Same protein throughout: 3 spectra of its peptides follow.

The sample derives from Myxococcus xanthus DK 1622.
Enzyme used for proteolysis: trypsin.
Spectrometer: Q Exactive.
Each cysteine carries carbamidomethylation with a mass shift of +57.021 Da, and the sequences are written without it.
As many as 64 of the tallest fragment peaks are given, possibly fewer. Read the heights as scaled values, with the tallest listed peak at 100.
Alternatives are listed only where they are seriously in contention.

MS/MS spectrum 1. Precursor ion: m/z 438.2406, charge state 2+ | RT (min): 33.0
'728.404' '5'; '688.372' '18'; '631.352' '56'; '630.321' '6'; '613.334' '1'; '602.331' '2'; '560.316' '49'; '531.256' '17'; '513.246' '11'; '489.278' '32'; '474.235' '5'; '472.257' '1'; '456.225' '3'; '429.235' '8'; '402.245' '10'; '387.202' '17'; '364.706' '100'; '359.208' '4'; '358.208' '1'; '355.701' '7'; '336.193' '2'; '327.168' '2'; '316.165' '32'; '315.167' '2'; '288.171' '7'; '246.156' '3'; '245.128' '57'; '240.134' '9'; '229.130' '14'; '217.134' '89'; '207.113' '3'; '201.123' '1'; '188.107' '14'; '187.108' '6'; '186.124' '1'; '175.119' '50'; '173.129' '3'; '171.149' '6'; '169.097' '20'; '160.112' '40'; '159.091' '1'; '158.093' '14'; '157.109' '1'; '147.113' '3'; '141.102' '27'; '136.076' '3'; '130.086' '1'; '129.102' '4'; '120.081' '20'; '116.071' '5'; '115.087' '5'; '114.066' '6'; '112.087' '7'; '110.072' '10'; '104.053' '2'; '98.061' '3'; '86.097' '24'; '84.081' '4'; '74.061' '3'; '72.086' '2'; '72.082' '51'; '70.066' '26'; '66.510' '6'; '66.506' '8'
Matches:
  PAFAKDAR: 0.90
Matched peaks: 175.119 -> y1, 246.156 -> y2, 489.278 -> y4, 560.316 -> y5, 169.097 -> b2, 316.165 -> b3, 387.202 -> b4, 630.321 -> b6, 157.109 -> y1-H2O, 158.093 -> y1-NH3, 229.130 -> y2-NH3, 141.102 -> a2, 288.171 -> a3, 359.208 -> a4, 602.331 -> a6, 429.235 -> precursor-H2O++, 315.167 -> int AKD, 70.066 -> P immonium, 84.081 -> K-NH3 immonium, 112.087 -> R-NH3 immonium, 120.081 -> F immonium

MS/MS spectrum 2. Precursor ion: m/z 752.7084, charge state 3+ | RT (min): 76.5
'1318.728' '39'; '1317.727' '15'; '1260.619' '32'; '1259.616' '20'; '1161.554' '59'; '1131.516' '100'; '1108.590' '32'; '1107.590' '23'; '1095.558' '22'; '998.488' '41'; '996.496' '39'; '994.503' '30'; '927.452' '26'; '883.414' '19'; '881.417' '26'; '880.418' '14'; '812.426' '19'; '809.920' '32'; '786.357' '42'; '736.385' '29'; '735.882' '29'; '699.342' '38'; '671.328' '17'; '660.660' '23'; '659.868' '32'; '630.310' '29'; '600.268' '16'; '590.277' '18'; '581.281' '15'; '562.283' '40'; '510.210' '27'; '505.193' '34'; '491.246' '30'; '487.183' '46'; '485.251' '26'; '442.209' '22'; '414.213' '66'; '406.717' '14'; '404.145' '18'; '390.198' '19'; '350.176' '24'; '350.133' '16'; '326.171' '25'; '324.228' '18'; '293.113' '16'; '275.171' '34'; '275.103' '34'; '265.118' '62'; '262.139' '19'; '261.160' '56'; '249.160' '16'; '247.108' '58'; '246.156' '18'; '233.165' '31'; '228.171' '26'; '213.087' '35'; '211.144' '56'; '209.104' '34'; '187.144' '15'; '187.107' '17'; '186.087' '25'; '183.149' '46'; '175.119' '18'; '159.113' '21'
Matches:
  YLHAWDPLVYADLHATN[Deamidated]GAK: 0.98
Matched peaks: 275.171 -> y3, 390.198 -> y4, 491.246 -> y5, 562.283 -> y6, 699.342 -> y7, 350.176 -> y7++, 812.426 -> y8, 406.717 -> y8++, 927.452 -> y9, 998.488 -> y10, 1161.554 -> y11, 581.281 -> y11++, 1260.619 -> y12, 735.882 -> y14++, 660.660 -> y18+++, 414.213 -> b3, 485.251 -> b4, 671.328 -> b5, 786.357 -> b6, 883.414 -> b7, 442.209 -> b7++, 996.496 -> b8, 1095.558 -> b9, 249.160 -> a2, 326.171 -> int DPL, 350.133 -> int YAD, 510.210 -> int HAWD, 736.385 -> y14++ M+1

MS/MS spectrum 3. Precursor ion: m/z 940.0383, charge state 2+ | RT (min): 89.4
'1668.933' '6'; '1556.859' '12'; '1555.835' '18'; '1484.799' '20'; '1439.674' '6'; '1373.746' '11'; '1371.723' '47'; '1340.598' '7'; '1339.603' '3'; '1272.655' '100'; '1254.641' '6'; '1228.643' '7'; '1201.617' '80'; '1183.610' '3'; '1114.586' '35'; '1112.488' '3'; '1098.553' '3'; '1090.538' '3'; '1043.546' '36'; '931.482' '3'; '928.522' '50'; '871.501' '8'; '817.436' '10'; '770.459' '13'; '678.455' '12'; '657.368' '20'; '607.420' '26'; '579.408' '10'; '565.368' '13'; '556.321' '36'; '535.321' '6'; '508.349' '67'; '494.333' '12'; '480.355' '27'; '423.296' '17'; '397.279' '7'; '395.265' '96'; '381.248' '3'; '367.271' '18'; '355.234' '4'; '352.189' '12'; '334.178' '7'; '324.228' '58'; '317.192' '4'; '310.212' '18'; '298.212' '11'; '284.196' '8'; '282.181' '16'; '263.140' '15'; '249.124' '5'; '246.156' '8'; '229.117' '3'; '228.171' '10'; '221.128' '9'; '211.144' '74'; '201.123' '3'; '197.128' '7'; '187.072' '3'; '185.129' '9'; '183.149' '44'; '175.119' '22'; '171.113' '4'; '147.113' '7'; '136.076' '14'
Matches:
  PLLALVASADGTLTPAAAAR: 0.99
Matched peaks: 175.119 -> y1, 246.156 -> y2, 317.192 -> y3, 556.321 -> y6, 657.368 -> y7, 770.459 -> y8, 871.501 -> y9, 928.522 -> y10, 1043.546 -> y11, 1114.586 -> y12, 1201.617 -> y13, 1272.655 -> y14, 1371.723 -> y15, 1484.799 -> y16, 1555.835 -> y17, 1668.933 -> y18, 211.144 -> b2, 324.228 -> b3, 395.265 -> b4, 508.349 -> b5, 607.420 -> b6, 678.455 -> b7, 1183.610 -> y13-H2O, 1254.641 -> y14-H2O, 183.149 -> a2, 367.271 -> a4, 480.355 -> a5, 171.113 -> int VA, 185.129 -> int LA, 187.072 -> int AD, 284.196 -> int ALV, 298.212 -> int LLA, 355.234 -> int ALVA, 397.279 -> int LALV

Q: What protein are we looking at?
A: Peptidase, M14 family (MXAN_0964, Q1DDP8).

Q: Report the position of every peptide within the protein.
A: PLLALVASADGTLTPAAAAR (64-83), YLHAWDPLVYADLHATNGAK (185-204), PAFAKDAR (544-551).

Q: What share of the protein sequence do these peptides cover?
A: Residues covered: 48; residues in the protein: 591; coverage: 8%.